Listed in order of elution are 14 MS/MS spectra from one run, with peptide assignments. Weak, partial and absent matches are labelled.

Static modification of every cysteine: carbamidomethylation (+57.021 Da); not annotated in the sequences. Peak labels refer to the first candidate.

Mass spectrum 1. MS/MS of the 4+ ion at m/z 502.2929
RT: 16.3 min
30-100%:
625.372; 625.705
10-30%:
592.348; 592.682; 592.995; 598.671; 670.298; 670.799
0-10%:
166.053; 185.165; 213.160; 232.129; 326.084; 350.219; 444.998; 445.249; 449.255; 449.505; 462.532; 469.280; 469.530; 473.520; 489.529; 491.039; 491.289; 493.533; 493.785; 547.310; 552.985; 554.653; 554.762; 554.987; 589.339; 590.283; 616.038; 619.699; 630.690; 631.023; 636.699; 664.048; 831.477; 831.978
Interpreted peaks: y(2) +VN = 232.13; y(15)³⁺ = 552.99; y(16)³⁺ +H = 598.67; y(16)⁴⁺ = 449.26; b(2) +VI = 213.16; b(3) +H = 350.22; b(5) +IE = 592.35; b(10)²⁺ = 589.34; b(17)³⁺ = 625.37; a(2) = 185.17; y(16)⁴⁺ M+1 = 449.51; b(17)³⁺ M+1 = 625.71
Top candidate: VIHIERVSKDKKNGAVVN
Certainty: 90%
Mass error: -0.4 ppm | Matched intensity: 64% | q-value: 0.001 | Source protein: Uncharacterized protein (CHLRE_01g040000v5, A8HMG7) | Protein positions: 78-95

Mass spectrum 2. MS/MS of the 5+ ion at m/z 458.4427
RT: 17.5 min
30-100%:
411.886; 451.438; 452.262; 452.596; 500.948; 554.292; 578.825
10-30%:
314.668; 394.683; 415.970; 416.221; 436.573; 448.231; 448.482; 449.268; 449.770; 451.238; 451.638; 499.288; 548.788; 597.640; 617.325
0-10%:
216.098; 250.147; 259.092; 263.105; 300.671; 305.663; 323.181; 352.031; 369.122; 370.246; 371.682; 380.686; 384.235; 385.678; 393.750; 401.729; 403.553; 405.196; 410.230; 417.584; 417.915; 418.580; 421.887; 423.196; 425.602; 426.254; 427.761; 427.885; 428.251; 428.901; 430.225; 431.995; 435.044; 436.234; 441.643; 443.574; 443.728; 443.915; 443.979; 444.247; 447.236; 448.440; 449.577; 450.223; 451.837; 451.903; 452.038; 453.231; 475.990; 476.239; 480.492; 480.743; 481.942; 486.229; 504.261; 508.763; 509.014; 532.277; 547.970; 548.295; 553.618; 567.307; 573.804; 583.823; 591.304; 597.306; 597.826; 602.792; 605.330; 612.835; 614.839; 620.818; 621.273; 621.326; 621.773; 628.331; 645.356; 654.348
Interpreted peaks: y(11)³⁺ = 444.25; y(12)³⁺ +L = 481.94; y(13)³⁺ +G = 500.95; y(14)³⁺ +C = 554.29; y(15)³⁺ +E = 597.31; b(3) +KQL = 370.25; b(4) +E = 499.29; b(4)²⁺ = 250.15; b(5) +E = 628.33; b(5)²⁺ = 314.67; b(6)²⁺ +C = 394.68; b(7)²⁺ +G = 423.20; b(5)-H2O²⁺ = 305.66; b(6)-H2O²⁺ = 385.68; y(15)³⁺ M+1 = 597.64
Top candidate: KQLEECGLM[Oxidation]EKAPEKGRRL
Certainty: 25%

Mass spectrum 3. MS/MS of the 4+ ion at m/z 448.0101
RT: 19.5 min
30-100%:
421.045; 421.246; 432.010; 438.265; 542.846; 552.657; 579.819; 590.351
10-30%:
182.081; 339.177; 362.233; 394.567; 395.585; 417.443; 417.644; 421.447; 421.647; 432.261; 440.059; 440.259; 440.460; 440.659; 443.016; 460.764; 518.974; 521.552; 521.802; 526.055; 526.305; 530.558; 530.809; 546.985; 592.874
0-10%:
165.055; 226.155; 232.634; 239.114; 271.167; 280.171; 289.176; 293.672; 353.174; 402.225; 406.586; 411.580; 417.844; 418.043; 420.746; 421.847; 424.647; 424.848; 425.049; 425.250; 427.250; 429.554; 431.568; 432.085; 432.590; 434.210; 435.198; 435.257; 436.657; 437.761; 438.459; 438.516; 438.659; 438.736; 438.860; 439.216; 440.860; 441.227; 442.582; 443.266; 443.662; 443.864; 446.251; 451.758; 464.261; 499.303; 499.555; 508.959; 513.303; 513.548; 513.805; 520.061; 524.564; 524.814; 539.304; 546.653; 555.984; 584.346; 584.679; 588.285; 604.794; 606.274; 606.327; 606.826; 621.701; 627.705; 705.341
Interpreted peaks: no assignments
Top candidate: none found

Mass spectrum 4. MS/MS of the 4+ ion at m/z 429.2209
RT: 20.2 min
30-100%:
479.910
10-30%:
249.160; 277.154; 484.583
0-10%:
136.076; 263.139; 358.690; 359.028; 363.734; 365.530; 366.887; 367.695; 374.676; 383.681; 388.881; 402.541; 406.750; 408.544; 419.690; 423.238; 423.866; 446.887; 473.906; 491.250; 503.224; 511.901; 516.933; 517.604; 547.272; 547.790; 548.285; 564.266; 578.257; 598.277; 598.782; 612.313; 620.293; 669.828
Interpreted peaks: y(11)²⁺ = 547.79; y(11)³⁺ = 365.53; y(12)²⁺ +E = 612.31; y(12)³⁺ = 408.54; y(13)²⁺ +D = 669.83; y(13)³⁺ = 446.89; y(14)³⁺ +V = 479.91; y(15)³⁺ +I = 517.60; b(2) +YI = 277.15; b(4) +VD = 491.25; b(5) +E = 620.29; a(2) = 249.16; immonium Y = 136.08
Top candidate: YIVDEPHGVKGAGKPM[Oxidation]
Certainty: 90%
Mass error: -0.6 ppm | Matched intensity: 69% | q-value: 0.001 | Source protein: glutamate--tRNA ligase (CHLRE_11g467547v5, A8JF35) | Protein positions: 723-738

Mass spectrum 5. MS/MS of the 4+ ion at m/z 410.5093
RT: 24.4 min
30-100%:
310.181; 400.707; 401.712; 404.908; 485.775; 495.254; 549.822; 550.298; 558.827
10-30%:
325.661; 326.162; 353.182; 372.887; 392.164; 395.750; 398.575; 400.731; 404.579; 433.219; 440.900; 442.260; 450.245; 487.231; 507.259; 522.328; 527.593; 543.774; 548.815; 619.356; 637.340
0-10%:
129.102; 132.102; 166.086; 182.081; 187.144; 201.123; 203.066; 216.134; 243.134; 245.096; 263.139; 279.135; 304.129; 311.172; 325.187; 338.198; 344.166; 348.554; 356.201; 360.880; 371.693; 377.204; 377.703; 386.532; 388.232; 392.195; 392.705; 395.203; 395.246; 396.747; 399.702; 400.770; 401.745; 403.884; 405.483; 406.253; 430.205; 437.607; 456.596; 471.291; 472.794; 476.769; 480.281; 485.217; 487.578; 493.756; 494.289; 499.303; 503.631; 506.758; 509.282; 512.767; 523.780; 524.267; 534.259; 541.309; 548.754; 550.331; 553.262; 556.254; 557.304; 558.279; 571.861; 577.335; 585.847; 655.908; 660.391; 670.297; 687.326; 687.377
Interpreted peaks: y(1) +F = 166.09; y(2) +P = 263.14; y(5)²⁺ +QRK = 338.20; y(7)²⁺ +IR = 472.79; y(8)²⁺ +V = 522.33; y(8)³⁺ = 348.55; y(9)²⁺ +V = 571.86; y(11)²⁺ +PA = 655.91; y(11)³⁺ = 437.61; y(12)³⁺ +T = 471.29; b(5)-NH3 = 480.28; precursor-NH3⁴⁺ = 406.25
Top candidate: KVTPAVVIRQRKPF
Certainty: 85%
Mass error: -0.8 ppm | Matched intensity: 6% | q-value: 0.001 | Source protein: Uncharacterized protein (CHLRE_04g211800v5, A8J9W0) | Protein positions: 75-88

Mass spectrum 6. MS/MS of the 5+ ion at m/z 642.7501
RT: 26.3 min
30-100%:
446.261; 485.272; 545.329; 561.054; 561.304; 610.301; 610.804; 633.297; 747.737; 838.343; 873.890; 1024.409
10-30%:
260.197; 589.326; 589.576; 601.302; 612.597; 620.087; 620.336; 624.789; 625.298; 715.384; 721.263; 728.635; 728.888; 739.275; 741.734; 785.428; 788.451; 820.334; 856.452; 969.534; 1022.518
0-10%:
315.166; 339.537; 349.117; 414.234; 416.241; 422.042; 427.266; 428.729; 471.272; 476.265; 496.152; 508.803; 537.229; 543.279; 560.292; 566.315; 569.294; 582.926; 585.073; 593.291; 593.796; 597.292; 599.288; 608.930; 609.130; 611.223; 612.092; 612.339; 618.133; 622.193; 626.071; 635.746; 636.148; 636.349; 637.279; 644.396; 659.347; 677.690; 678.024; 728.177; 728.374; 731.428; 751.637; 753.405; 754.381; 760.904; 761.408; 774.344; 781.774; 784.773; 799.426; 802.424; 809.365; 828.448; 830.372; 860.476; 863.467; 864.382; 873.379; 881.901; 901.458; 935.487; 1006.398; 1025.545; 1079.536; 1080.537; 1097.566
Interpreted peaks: y(8)²⁺ = 416.24; y(10)²⁺ +GK = 508.80; y(10)³⁺ = 339.54; y(11)²⁺ +N[Deamidated] = 566.32; y(13)²⁺ +GE = 659.35; y(18)²⁺ = 901.46; y(18)³⁺ = 601.30; y(20)³⁺ +TK = 677.69; y(21)³⁺ +I = 715.38; y(22)³⁺ +P = 747.74; y(23)³⁺ +L = 785.43; b(5) = 427.27; b(9) = 856.45; b(9)²⁺ = 428.73; b(10) +L = 969.53; b(10)²⁺ = 485.27; b(22)²⁺ = 1097.57; b(10)-H2O²⁺ = 476.27; y(20)³⁺ M+1 = 678.02
Top candidate: GLKGAKDADLPITKGPQTTGEN[Deamidated]GKGGSVRSRL
Certainty: 90%
Mass error: -0.7 ppm | Matched intensity: 20% | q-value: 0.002 | Source protein: Photosystem I reaction center subunit VI, chloroplastic (PSAH, P13352) | Protein positions: 99-130

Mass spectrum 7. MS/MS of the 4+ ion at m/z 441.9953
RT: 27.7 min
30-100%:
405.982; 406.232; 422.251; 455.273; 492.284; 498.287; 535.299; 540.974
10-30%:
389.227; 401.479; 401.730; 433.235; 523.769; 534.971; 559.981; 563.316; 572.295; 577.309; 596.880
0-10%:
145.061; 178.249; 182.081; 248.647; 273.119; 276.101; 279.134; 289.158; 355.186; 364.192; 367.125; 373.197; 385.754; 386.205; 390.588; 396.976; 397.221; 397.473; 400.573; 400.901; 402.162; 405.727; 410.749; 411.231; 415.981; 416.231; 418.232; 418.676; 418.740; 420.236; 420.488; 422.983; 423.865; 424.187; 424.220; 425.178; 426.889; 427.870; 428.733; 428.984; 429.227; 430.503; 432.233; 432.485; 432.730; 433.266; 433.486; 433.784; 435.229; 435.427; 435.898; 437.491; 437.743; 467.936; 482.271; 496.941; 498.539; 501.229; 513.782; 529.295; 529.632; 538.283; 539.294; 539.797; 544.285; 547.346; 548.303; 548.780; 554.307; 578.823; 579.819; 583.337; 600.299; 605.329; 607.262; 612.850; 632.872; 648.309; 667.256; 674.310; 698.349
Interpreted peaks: y(4)²⁺ = 248.65; y(7)²⁺ +GEK = 405.73; y(10)²⁺ +NLK = 583.34; y(10)³⁺ = 389.23; y(11)²⁺ +V = 632.87; y(11)³⁺ = 422.25; y(12)³⁺ +V = 455.27; y(13)³⁺ +E = 498.29; y(14)³⁺ +Q = 540.97; y(14)⁴⁺ = 405.98; y(15)³⁺ +G = 559.98; y(15)⁴⁺ = 420.24; b(2) +SG = 145.06; b(3) +Q = 273.12; b(4) +E = 402.16; b(5) +V = 501.23; b(6) +V = 600.30; precursor-H2O⁴⁺ = 437.49; precursor-NH3⁴⁺ = 437.74; y(14)⁴⁺ M+1 = 406.23; y(15)⁴⁺ M+1 = 420.49
Top candidate: SGQEVVNLKGEKIQVH
Certainty: 98%
Mass error: -0.5 ppm | Matched intensity: 45% | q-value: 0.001

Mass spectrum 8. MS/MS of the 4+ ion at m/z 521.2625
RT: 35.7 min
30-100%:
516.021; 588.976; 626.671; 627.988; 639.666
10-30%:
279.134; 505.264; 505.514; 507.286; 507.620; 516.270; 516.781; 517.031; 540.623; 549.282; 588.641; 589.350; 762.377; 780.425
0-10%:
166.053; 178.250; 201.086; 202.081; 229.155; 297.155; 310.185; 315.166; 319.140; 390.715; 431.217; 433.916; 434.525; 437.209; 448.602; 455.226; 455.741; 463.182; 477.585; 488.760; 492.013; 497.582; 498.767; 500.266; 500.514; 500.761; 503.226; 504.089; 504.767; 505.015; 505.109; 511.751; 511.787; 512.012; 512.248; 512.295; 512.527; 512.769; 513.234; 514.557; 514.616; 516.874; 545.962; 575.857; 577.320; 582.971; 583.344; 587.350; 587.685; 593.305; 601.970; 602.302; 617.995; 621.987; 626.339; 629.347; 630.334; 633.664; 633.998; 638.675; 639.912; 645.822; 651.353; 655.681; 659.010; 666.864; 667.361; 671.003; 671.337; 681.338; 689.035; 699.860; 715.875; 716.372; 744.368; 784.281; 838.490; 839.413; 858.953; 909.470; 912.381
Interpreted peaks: y(1) +M[Oxidation] = 166.05; y(2) +I = 279.13; y(4) +TG = 437.21; y(5) +R = 593.31; y(5)²⁺ = 297.16; y(9)²⁺ = 511.75; y(14)³⁺ = 540.62; y(16)³⁺ +FD = 627.99; y(17)³⁺ +E = 671.00; b(2) +AE = 201.09; b(4) +FD = 463.18; b(11)²⁺ = 645.82; b(12)²⁺ +A = 681.34; b(14)³⁺ +QR = 549.28; b(16)³⁺ +TG = 601.97; b(17)³⁺ +I = 639.67; precursor-CH4SO⁴⁺ = 505.26; precursor-CH4SO⁴⁺ M+1 = 505.51; b(16)³⁺ M+1 = 602.30; y(17)³⁺ M+1 = 671.34
Top candidate: AEFDARLKETEAQRTGIM[Oxidation]
Certainty: 99%
Mass error: -0.1 ppm | Matched intensity: 30% | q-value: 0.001 | Source protein: Uncharacterized protein (CHLRE_11g478800v5, A0A2K3D8I4) | Protein positions: 191-208

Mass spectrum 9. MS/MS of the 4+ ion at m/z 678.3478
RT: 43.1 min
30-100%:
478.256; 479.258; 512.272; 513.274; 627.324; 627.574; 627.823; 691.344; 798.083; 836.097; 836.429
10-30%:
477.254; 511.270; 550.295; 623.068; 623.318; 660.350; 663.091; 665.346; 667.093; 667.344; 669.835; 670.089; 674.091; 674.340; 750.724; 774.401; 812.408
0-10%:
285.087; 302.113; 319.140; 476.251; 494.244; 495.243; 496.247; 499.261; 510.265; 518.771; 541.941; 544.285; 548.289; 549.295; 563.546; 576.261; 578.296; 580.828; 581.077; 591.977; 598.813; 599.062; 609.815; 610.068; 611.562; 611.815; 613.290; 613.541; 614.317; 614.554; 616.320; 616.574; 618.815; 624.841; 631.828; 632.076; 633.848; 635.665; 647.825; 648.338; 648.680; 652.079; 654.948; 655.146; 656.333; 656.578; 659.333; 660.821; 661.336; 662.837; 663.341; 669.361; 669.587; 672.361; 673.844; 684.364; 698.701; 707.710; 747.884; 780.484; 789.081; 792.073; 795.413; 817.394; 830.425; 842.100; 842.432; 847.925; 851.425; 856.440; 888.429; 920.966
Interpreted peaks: y(2) +NW = 319.14; y(8) = 888.43; y(10)²⁺ +AK = 544.29; y(12)²⁺ +LE = 665.35; y(17)²⁺ = 920.97; b(11)²⁺ = 578.30; b(13)²⁺ +PE = 691.34; b(14)²⁺ +L = 747.88; b(15)²⁺ +E = 812.41; b(15)³⁺ = 541.94; b(16)²⁺ +A = 847.93; b(18)³⁺ +KR = 660.35; b(20)³⁺ +AA = 707.71; b(21)³⁺ +E = 750.72; b(22)³⁺ +A = 774.40; b(23)³⁺ +A = 798.08; b(24)³⁺ +N = 836.10; y(2)-NH3 = 302.11; b(10)-H2O²⁺ = 518.77; precursor-H2O⁴⁺ = 673.84; precursor-NH3⁴⁺ = 674.09; precursor-NH3⁴⁺ M+1 = 674.34; b(24)³⁺ M+1 = 836.43
Top candidate: RQAERSAAPSTPELEAKRAAEAANW
Certainty: 99%
Mass error: +1.4 ppm | Matched intensity: 33% | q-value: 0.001 | Source protein: 38 kDa RNA-binding protein (RB38, Q6EMK7) | Protein positions: 297-321

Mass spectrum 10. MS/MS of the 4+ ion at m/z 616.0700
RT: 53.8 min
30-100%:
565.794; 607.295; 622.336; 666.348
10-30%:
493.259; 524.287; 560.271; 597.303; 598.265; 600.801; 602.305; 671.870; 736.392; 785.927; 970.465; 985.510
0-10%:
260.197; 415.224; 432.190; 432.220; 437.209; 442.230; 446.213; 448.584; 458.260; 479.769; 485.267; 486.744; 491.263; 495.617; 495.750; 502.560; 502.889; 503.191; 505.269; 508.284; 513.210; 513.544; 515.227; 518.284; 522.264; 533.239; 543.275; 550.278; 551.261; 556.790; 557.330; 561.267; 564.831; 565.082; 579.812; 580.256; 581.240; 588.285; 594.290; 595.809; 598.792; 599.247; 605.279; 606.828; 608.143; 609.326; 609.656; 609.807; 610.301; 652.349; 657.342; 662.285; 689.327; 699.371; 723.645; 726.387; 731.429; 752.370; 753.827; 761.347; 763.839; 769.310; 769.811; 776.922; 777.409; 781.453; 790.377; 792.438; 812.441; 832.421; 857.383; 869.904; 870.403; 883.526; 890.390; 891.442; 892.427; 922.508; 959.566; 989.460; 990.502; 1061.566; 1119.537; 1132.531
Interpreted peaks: y(9)²⁺ = 479.77; y(10)²⁺ +G = 508.28; y(11)²⁺ +N[Deamidated] = 565.79; y(12)²⁺ +L = 622.34; y(12)³⁺ = 415.22; y(13)²⁺ +V = 671.87; y(14)²⁺ +E = 736.39; y(14)³⁺ = 491.26; y(15)²⁺ +V = 785.93; y(15)³⁺ = 524.29; b(8)²⁺ = 446.21; b(9) +V = 990.50; b(9)²⁺ = 495.75; b(10) +E = 1119.54; b(10)²⁺ = 560.27; b(11)²⁺ +V = 609.81; b(12)²⁺ +L = 666.35; b(14)²⁺ +N[Deamidated]G = 752.37; y(11)-H2O²⁺ = 556.79; y(15)-H2O²⁺ = 776.92; b(8)-H2O²⁺ = 437.21; b(9)-H2O²⁺ = 486.74; b(10)-H2O²⁺ = 551.26; b(11)-H2O²⁺ = 600.80; b(12)-H2O²⁺ = 657.34
Top candidate: TKATCDTIVEVLN[Deamidated]GGDATKPRTL
Certainty: 90%
Mass error: -0.9 ppm | Matched intensity: 49% | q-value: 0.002

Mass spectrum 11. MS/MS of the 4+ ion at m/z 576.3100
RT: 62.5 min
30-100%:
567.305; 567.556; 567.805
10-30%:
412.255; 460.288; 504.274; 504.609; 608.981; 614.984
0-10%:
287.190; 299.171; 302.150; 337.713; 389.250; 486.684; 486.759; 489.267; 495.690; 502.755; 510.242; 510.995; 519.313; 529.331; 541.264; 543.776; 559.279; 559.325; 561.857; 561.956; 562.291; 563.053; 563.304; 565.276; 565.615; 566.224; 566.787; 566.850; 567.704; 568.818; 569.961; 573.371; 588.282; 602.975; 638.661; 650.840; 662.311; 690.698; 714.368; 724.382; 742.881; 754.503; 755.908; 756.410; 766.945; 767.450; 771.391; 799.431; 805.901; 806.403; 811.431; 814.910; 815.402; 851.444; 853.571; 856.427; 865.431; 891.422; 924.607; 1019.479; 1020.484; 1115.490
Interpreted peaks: y(3) +RTL = 389.25; y(4) +A = 460.29; y(5) +I = 573.37; y(5)²⁺ = 287.19; y(6)²⁺ +T = 337.71; b(11)²⁺ = 650.84; b(13)²⁺ +PS = 742.88; b(14)²⁺ +G = 771.39; b(15)²⁺ +S = 814.91; b(16)²⁺ +T = 865.43; b(17)³⁺ +I = 614.98; b(18)³⁺ +A = 638.66; b(19)³⁺ +R = 690.70; b(20)³⁺ +T = 724.38; b(15)-H2O²⁺ = 805.90; b(16)-H2O²⁺ = 856.43; b(15)-H2O²⁺ M+1 = 806.40
Top candidate: KDNCDSVIRVIPSGSTIARTL
Certainty: 90%
Mass error: -0.1 ppm | Matched intensity: 16% | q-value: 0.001

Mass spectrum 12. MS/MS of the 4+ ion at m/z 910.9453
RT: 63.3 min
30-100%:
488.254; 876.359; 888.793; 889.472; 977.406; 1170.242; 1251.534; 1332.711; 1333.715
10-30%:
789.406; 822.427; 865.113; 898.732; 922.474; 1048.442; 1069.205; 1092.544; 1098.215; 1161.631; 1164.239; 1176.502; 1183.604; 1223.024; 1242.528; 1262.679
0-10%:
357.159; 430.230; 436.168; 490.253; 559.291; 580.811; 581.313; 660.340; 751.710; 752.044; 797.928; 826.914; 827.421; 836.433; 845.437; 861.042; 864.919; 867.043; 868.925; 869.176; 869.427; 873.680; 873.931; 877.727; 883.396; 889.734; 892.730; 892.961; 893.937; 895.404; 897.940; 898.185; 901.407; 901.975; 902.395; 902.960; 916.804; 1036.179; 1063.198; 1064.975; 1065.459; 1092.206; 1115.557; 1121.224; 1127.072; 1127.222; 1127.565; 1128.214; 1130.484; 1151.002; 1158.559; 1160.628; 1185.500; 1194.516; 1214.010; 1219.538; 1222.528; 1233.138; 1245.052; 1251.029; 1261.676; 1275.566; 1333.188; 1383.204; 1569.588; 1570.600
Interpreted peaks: y(4) = 436.17; y(8) = 876.36; y(9) +T = 977.41; y(10) +A = 1048.44; y(11) +Q = 1176.50; y(12) +V = 1275.57; y(22)²⁺ = 1158.56; b(22)³⁺ = 751.71; b(23)²⁺ +I = 1183.60; b(23)³⁺ = 789.41; b(24)²⁺ +V = 1233.14; b(24)³⁺ = 822.43; b(25)³⁺ +Q = 865.11; b(26)³⁺ +A = 888.79; b(27)²⁺ +T = 1383.20; b(27)³⁺ = 922.47; b(30)³⁺ +PDE = 1036.18; b(31)³⁺ +V = 1069.21; b(32)³⁺ +S = 1098.22; b(33)³⁺ +S = 1127.22; b(34)³⁺ +E = 1170.24; b(22)³⁺ M+1 = 752.04; b(33)³⁺ M+1 = 1127.57
Top candidate: VVIGVDENDQNAAKNNKGSVEAIVQATPDEVSSEN
Certainty: 90%
Mass error: +0.6 ppm | Matched intensity: 33% | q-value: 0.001 | Source protein: Chlorophyll a-b binding protein CP29 (Lhcb4, Q93WD2) | Protein positions: 85-119

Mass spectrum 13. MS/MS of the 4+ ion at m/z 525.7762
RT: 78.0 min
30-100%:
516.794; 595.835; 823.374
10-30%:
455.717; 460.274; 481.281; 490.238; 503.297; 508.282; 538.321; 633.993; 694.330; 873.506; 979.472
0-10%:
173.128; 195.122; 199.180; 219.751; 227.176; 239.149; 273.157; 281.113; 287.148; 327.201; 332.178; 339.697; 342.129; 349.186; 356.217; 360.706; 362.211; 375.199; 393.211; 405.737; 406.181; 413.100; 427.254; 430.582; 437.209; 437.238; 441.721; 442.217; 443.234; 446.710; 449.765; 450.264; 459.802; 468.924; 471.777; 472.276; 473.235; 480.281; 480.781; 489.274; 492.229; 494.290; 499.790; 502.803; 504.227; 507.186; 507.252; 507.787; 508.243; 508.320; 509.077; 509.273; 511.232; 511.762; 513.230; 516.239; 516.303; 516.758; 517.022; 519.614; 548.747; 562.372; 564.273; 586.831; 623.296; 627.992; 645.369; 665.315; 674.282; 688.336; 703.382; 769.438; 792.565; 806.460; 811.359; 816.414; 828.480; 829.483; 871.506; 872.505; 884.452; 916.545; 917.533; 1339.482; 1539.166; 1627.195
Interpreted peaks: y(9)²⁺ = 502.80; y(10)²⁺ +A = 538.32; y(11)²⁺ +D = 595.84; y(12)²⁺ +V = 645.37; y(12)³⁺ = 430.58; y(13)³⁺ +D = 468.92; y(18)³⁺ = 633.99; b(8) = 811.36; b(8)²⁺ = 406.18; b(9)²⁺ +V = 455.72; b(10)²⁺ +D = 513.23; b(11)²⁺ +A = 548.75; y(9)-NH3²⁺ = 494.29; y(11)-H2O²⁺ = 586.83; b(9)-H2O²⁺ = 446.71; b(10)-H2O²⁺ = 504.23; a(2) = 173.13; IAAA internal = 327.20
Top candidate: SLAHSEADVDATIAAARRVF
Certainty: 90%
Mass error: -0.1 ppm | Matched intensity: 23% | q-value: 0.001 | Source protein: Glutamate-1-semialdehyde 2,1-aminomutase, chloroplastic (GSA, Q39566) | Protein positions: 441-460

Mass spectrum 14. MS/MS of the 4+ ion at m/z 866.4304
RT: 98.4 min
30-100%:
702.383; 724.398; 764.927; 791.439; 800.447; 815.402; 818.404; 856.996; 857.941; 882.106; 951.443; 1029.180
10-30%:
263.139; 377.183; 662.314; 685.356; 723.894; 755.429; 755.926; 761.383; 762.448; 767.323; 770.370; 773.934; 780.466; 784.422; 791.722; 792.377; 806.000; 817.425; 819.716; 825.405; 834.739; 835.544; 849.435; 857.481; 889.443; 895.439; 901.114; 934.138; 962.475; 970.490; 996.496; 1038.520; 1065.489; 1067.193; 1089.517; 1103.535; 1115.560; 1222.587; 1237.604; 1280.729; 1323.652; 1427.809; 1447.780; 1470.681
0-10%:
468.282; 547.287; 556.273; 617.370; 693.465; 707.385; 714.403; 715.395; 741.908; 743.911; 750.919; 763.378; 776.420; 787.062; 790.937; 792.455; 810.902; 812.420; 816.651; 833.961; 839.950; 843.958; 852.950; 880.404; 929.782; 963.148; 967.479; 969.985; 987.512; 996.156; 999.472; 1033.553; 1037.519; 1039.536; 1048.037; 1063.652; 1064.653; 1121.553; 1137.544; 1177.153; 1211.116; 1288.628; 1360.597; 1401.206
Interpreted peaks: y(2) +PF = 263.14; y(3) +N = 377.18; y(5) +AV = 547.29; y(6) +D = 662.31; y(7) +V = 761.38; y(8) +G = 818.40; y(9) +A = 889.44; y(11) +DV = 1103.54; b(5) = 468.28; b(8) +SSL = 755.43; b(22)²⁺ = 1048.04; b(25)²⁺ +YTD = 1237.60; y(10)-H2O = 970.49
Top candidate: SLPAVSSLPAATAAADCNAAVRYTDVAGVDAVNPF isolated at M+1
Certainty: 90%
Matched intensity: 16% | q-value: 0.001

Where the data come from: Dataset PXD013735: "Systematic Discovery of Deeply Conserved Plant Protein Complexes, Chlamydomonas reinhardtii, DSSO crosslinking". The sample under study is from Chlamydomonas reinhardtii. Sample details: run type: fraction series; strain: UTEX 90; material: whole-cell native extract; treatment: DSSO crosslinking (0.5 mM, 1 hour); extract: size exclusion chromatography fraction of native extract; fraction: SEC fraction 14. Cleavage enzyme: chymotrypsin. Acquired on Orbitrap Fusion Lumos with CID.